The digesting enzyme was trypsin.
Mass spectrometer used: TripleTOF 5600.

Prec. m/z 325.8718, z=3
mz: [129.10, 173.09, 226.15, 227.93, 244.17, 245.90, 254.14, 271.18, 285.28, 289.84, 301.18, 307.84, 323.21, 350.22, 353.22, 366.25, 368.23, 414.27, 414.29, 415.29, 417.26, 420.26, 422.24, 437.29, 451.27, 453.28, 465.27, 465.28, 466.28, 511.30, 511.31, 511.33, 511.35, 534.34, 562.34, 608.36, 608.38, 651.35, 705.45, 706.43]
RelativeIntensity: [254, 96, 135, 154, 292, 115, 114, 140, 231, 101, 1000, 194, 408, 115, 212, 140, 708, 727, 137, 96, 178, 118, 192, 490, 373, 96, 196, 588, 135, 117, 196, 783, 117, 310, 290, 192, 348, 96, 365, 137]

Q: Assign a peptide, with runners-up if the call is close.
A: AAKPPPIGPK
Reliability: almost certain
Other possibilities: none

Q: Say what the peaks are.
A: 129.10 -> y1-H2O+, 244.17 -> y2+, 301.18 -> y3+, 323.21 -> int KPP, 350.22 -> b4-H2O+, 353.22 -> y7++, 368.23 -> b4+, 414.27 -> y4+, 417.26 -> y8++, 420.26 -> int KPPP, 437.29 -> a5+, 465.28 -> b5+, 511.33 -> y5+, 534.34 -> a6+, 562.34 -> b6+, 608.38 -> y6+

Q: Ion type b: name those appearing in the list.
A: b4, b5 and b6.